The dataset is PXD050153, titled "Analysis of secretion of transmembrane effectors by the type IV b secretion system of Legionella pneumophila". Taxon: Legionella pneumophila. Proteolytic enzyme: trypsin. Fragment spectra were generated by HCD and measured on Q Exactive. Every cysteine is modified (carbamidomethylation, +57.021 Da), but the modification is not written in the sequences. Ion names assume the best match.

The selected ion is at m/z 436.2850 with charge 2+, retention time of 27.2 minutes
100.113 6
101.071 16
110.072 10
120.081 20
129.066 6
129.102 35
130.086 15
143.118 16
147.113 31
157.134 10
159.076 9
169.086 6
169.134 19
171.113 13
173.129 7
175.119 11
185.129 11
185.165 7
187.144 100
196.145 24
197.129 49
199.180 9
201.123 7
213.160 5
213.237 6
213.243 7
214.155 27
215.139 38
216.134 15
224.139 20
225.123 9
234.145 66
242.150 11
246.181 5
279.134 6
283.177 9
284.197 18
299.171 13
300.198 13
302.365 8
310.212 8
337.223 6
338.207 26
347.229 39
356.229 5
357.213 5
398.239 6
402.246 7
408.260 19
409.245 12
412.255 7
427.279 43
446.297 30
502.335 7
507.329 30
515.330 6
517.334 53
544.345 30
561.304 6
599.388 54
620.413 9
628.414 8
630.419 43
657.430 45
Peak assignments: 147.113: y1 +K | 234.145: y2 +S | 347.229: y3 +I | 446.297: y4 +V | 517.334: y5 +A | 630.419: y6 +L | 242.150: b2 +QL | 129.102: y1-18 | 130.086: y1-17 | 216.134: y2-18 | 215.139: y4-17^2+ | 224.139: b2-18 | 225.123: b2-17 | 337.223: b3-18 | 338.207: b3-17 | 408.260: b4-18 | 409.245: b4-17 | 507.329: b5-18 | 620.413: b6-18 | 101.071: a1 | 214.155: a2 | 427.279: precursor-18^2+ | 143.118: internal AV-28 | 157.134: internal LA-28 | 171.113: internal AV | 173.129: internal IS-28 | 185.129: internal LA | 185.165: internal VI-28 | 201.123: internal IS | 213.160: internal VI | 284.197: internal LAV
Likeliest peptide: QLLAVISK (prob. 0.65) / QLLAVLSK (prob. 0.35)
Observed mass: 870.555 Da